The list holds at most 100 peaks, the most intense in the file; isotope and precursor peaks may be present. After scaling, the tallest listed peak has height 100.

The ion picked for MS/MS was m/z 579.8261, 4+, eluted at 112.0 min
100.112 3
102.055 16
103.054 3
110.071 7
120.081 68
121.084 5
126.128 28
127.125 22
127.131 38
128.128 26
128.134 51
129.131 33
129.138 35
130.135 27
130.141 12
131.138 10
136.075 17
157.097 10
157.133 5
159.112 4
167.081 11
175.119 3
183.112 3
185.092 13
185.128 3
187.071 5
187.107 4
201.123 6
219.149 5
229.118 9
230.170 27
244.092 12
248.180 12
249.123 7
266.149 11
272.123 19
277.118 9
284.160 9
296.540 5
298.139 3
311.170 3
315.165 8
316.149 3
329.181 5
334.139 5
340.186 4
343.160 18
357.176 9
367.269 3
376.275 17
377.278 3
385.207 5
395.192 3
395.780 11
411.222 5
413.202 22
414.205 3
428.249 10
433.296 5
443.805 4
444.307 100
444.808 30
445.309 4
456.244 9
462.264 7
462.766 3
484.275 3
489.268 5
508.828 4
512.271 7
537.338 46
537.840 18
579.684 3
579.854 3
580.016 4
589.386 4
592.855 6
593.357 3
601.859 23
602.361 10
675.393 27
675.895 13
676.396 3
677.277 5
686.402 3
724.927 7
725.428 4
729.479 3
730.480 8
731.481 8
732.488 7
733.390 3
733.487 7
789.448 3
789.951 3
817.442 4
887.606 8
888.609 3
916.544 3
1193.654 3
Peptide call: VGDAIPSVEVFEGEPGK[TMT6plex]K[TMT6plex] - almost certain, 99%
Molecular formula: C99[13C]8H172N22[15N]2O32
Matched intensity: 85%
Bonds covered: 14 of 17
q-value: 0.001
Protein: Peroxiredoxin-5, mitochondrial (Prdx5, P99029)
Location: 54-71
Organism: Mus musculus
Precursor neutral mass: 2315.275 Da
Order taken from the database: V1-G2, P6-V8
Peaks accounted for:
444.307 → y4^2
120.081 → immonium F
128.134 → reporter ion
537.338 → y6^2
127.131 → reporter ion
129.138 → reporter ion
129.131 → reporter ion
444.808 → y4^2+i
126.128 → reporter ion
230.170 → tag ion
675.393 → y8^2
130.135 → reporter ion
128.128 → reporter ion
601.859 → y7^2
413.202 → internal PSVE
127.125 → reporter ion
272.123 → b3
537.840 → y6^2+i
343.160 → b4
376.275 → y1
102.055 → immonium E
675.895 → y8^2+i
185.092 → internal PS
244.092 → internal GDA
130.141 → reporter ion
266.149 → internal PSV-H2O
167.081 → internal PS-H2O
395.780 → y3^2
428.249 → a5
602.361 → y7^2+i
131.138 → reporter ion
157.097 → b2
284.160 → internal PSV
229.118 → internal VE
456.244 → b5
277.118 → internal FE
357.176 → internal GDAI
887.606 → y4
315.165 → a4
249.123 → internal FE-CO
724.927 → y9^2
512.271 → internal PSVEV
592.855 → y7-H2O^2
201.123 → internal VE-CO
296.540 → y4^3
187.071 → internal DA
121.084 → immonium F+i
157.133 → internal AI-CO
334.139 → internal FEG
159.112 → internal SV-CO
508.828 → y5^2
445.309 → y4^2+2i
187.107 → internal SV
725.428 → y9^2+i
789.448 → y10^2
414.205 → internal PSVE+i
593.357 → y7-H2O^2+i
298.139 → internal SVE-H2O
888.609 → y4+i
316.149 → internal SVE
789.951 → y10^2+i
377.278 → y1+i
367.269 → y2^2
676.396 → y8^2+2i
185.128 → internal AI

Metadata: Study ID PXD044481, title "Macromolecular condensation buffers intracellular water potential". The sample was taken from Mus musculus. Sample details: material: primary lung fibroblasts; tmt channels: control, hypoosmotic, hyperosmotic, low temperature, high temperature (duplicates) mixed in one run. Enzymatic digestion was performed using trypsin. The instrument in this experiment was Q Exactive; ions were fragmented by HCD.